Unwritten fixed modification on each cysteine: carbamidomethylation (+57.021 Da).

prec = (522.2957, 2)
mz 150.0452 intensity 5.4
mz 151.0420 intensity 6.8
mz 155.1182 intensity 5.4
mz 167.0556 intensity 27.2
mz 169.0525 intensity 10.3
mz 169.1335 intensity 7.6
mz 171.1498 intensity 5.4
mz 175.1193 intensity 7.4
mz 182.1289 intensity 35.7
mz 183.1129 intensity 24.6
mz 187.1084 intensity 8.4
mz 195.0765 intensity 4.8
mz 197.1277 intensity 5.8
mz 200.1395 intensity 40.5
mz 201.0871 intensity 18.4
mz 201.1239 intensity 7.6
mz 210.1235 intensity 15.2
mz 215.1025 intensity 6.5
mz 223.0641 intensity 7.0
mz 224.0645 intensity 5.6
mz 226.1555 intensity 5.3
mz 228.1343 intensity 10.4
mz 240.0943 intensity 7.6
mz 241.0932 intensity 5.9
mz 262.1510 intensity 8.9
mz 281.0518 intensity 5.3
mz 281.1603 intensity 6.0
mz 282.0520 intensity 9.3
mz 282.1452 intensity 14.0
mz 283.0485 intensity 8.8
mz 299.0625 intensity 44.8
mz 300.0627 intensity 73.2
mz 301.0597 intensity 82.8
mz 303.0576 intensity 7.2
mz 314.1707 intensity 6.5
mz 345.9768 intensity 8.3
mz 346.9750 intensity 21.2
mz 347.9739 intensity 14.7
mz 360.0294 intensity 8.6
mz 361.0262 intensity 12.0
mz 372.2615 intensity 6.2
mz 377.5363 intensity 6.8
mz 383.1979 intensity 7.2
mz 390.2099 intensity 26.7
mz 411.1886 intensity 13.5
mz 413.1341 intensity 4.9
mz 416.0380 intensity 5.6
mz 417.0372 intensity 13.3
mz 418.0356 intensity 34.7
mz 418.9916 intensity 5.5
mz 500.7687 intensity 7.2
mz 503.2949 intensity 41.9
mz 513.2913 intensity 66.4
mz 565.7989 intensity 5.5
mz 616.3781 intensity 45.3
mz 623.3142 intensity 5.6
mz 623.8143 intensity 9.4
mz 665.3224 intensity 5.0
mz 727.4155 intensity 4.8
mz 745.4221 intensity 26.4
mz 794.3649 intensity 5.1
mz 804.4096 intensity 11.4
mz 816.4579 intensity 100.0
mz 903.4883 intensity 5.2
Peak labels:
175.1193 → y1+
262.1510 → y2+
390.2099 → y3+
503.2949 → y4+
616.3781 → y5+
745.4221 → y6+
816.4579 → y7+
228.1343 → b2+
727.4155 → y6-H2O+
210.1235 → b2-H2O+
281.1603 → b3-H2O+
282.1452 → b3-NH3+
411.1886 → b4-NH3+
200.1395 → a2+
513.2913 → prec-H2O++
314.1707 → AEI internal
Peptide matches:
1) QVAEIIQSR [99%]
Formula: C44H78N14O15; Error: -0.2 ppm; Share of listed intensity explained: 40%; Cleavages seen: 7 of 8; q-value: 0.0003; Protein match: Cell division protein FtsA (ftsA, O66808); Position in protein: 293-301; Stretches of unproven order: Q1-V2

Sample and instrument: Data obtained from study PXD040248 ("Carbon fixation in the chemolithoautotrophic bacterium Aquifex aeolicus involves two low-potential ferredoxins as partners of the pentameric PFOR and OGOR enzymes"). Sample from Aquifex aeolicus. Sample details: strain: VF5; material: cells; medium: SME mineral medium with H2/CO2 and thiosulfate; time: late exponential phase; extract: soluble fraction. Proteins were digested with trypsin. Which instrument and fragmentation? Q Exactive and HCD.